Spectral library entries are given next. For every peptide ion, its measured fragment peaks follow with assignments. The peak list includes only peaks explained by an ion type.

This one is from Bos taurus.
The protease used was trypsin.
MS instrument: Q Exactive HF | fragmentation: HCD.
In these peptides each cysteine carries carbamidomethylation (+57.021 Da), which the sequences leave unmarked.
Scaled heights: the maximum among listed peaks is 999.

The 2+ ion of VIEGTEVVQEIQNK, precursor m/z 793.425
x=141.0658 y=160 = internal GT-H2O
x=147.1124 y=407 = y_1
x=159.0771 y=170 = internal GT
x=185.1645 y=999 = a_2
x=187.0714 y=147 = internal EG
x=213.1594 y=529 = b_2
x=261.1566 y=264 = y_2
x=502.3034 y=147 = y_4
x=858.4618 y=364 = y_7
x=957.5221 y=140 = y_8
x=1086.5638 y=144 = y_9
x=1244.6390 y=172 = y_11
x=1373.6825 y=174 = y_12
Confidence: 0.99

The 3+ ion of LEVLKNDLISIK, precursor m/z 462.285
x=147.1123 y=527 = y_1
x=215.1394 y=999 = a_2
x=242.1850 y=178 = y_2-H2O
x=243.1347 y=512 = b_2
x=260.1980 y=229 = y_2
x=347.2270 y=224 = y_3
x=460.3132 y=238 = y_4
x=802.4606 y=362 = y_7
x=930.5646 y=193 = y_8
Confidence: 0.99

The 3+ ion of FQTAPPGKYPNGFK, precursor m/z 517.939
x=147.1129 y=999 = y_1
x=259.1077 y=495 = b_2-NH3
x=276.1297 y=739 = b_2
x=380.2301 y=291 = internal PPGK
x=504.2668 y=305 = y_9++
x=552.7934 y=870 = y_10++
x=562.3000 y=910 = y_5
x=725.3589 y=371 = y_6
x=910.4844 y=274 = y_8
x=1007.5334 y=899 = y_9
Confidence: 0.99